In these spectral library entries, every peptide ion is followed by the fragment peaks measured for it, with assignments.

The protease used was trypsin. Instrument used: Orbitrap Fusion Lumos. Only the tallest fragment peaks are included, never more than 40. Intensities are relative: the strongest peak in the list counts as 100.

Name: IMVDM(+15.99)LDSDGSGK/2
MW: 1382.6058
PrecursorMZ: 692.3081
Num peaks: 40
133.043 17
169.133 61
175.119 8
185.165 41
203.121 14
204.080 11
204.135 9 y2
213.159 12
217.136 100 a2
232.074 8
245.131 57 b2
261.123 9
263.069 13 DM(+15.99) internal
307.142 29
348.187 29 y4
361.117 9
362.135 9 VDM(+15.99) internal
373.194 8
420.225 11
463.211 10 y5
550.245 35 y6
665.272 40 y7
680.344 21
681.346 30
699.408 9
704.336 22
778.356 33 y8
810.378 6
861.390 17 y9-CH4SO
904.441 7
925.389 15 y9
939.427 15
976.419 45 y10-CH4SO
1009.461 17
1022.400 6 y10-H2O
1040.416 53 y10
1075.486 51 y11-CH4SO
1139.485 40 y11
1170.493 29
1206.527 7 y12-CH4SO
Certainty: 99%